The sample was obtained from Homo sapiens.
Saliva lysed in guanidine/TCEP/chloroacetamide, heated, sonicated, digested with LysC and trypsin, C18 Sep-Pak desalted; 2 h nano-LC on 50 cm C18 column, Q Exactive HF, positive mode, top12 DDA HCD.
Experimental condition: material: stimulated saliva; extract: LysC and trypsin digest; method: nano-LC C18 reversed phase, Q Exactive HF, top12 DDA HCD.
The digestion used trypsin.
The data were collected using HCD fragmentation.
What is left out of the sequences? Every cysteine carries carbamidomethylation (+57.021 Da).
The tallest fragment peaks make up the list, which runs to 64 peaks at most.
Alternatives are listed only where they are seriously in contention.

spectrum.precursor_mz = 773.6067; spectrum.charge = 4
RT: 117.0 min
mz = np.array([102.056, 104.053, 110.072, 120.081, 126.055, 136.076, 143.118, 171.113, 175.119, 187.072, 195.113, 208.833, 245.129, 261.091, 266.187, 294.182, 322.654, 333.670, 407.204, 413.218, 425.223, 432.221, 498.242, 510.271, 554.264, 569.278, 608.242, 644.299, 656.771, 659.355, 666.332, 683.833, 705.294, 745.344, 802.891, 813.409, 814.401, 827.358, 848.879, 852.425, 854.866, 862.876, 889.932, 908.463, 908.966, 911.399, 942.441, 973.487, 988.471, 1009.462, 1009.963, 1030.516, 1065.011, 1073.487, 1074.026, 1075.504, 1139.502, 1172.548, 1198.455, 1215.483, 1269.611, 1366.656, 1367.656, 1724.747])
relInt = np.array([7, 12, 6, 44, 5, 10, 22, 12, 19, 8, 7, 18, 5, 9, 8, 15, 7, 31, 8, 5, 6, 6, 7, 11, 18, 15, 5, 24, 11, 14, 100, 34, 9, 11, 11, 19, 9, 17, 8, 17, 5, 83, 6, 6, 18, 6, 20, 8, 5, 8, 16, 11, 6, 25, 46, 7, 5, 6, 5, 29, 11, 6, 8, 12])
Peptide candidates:
* GEFYSENHHNPPPFAPPVMEFPAAHDR isolated at M+1 - 90%
Chemical formula: C141H192N38O40S; Cleavages seen: 15 of 26; Source protein: Bactericidal permeability-increasing protein (BPI, P17213); Position in protein: 257-283
Ion assignments: y6 666.332; b15++ 862.876; F immonium 120.081; y12++ 683.833; y6++ 333.670; b10 1215.483; y9 1073.487; y8 942.441; y1 175.119; int PPVME 554.264; b14++ 827.358; b18++ isotope 1009.963; int PPV 294.182; y5 569.278; M immonium 104.053; b15 1724.747; y11 1269.611; int PPPFA 510.271; b11++ 656.771; Y immonium 136.076; b12++ 705.294; int ME 261.091; b18++ 1009.462; b2 187.072; y7++ 407.204; y12 isotope 1367.656; E immonium 102.056; y4 498.242; int PP 195.113; y10 1172.548; H immonium 110.072; int PPVM 425.223; y16++ 889.932; y12 1366.656; b16++ 911.399; b10++ 608.242; b20++ 1139.502; b10-NH3 1198.455; int PF 245.129; int PPFA 413.218